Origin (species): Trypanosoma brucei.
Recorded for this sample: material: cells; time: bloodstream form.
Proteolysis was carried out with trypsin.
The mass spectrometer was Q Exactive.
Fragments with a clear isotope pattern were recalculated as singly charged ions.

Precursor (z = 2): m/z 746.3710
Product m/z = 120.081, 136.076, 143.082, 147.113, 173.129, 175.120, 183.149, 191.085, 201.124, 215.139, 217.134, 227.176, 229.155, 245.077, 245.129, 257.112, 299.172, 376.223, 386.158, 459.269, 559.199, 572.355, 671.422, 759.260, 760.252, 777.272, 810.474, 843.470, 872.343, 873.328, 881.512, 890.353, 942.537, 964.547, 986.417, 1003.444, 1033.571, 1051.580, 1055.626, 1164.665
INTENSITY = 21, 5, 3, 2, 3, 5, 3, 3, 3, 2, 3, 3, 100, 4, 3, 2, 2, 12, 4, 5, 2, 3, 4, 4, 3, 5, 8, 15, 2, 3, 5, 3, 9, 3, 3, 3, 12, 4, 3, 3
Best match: SMDEENALLLFPL - fairly confident
Modifications: none; Calculated monoisotopic mass: 1490.7327 Da; Precursor mass error: -3.5 ppm; Explained intensity: 62%; Cleavages seen: 5 of 12; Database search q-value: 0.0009; Order taken from the database: S1-A7, P12-L13
Labelled peaks:
| m/z | ion |
|---|---|
| 120.081 | F immonium |
| 191.085 | a2 |
| 217.134 | internal-FP-CO |
| 227.176 | internal-LL |
| 229.155 | y2 |
| 245.077 | internal-DE |
| 245.129 | internal-FP |
| 299.172 | internal-NAL |
| 376.223 | y3 |
| 759.260 | b7-H2O |
| 760.252 | b7-NH3 |
| 777.272 | b7 |
| 872.343 | b8-H2O |
| 873.328 | b8-NH3 |
| 890.353 | b8 |
| 986.417 | b9-NH3 |
| 1003.444 | b9 |